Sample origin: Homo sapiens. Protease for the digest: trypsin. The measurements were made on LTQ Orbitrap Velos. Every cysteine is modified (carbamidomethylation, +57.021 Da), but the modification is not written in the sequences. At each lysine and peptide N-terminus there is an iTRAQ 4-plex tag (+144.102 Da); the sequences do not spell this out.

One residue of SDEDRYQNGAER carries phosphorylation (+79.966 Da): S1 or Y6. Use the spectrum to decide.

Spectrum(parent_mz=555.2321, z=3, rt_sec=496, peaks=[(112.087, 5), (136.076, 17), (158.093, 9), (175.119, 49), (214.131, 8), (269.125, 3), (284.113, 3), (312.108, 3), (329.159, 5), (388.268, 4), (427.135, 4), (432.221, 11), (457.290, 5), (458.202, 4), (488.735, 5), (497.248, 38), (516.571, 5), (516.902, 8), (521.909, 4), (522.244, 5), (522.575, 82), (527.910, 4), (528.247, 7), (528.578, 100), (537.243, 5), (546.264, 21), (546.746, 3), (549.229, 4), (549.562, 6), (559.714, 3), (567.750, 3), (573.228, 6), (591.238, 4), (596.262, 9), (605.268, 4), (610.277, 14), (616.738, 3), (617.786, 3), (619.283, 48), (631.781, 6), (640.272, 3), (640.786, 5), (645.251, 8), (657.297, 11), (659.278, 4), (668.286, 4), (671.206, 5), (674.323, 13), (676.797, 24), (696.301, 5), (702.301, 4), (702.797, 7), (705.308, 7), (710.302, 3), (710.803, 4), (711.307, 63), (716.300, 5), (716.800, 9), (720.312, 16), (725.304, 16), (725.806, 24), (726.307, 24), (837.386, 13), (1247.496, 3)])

Result: site S1, S[Phospho]DEDRYQNGAER. Fits S1, not Y6: y8^2+ at 497.248, y10^2+ at 619.283 and y11^2+ at 676.797.

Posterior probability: 99%
Labelled peaks: 175.12 y1, 432.22 y4, 546.26 y5, 674.32 y6, 837.39 y7, 497.25 y8^2+, 619.28 y10^2+, 676.80 y11^2+, 312.11 b1, 427.14 b2, 671.21 b4, 559.71 b7^2+, 616.74 b8^2+, 645.25 b9^2+, 158.09 y1-17, 657.30 y6-17, 488.74 y8-17^2+, 610.28 y10-18^2+, 668.29 y11-17^2+, 329.16 b2-98, 458.20 b3-98, 573.23 b4-98, 567.75 b8-98^2+, 596.26 b9-98^2+, 631.78 b10-98^2+, 696.30 b11-98^2+, 284.11 a1, 522.58 prec-98^3+, 549.23 prec-18^3+, 549.56 prec-17^3+, 112.09 Imm-R-17, 136.08 Imm-Y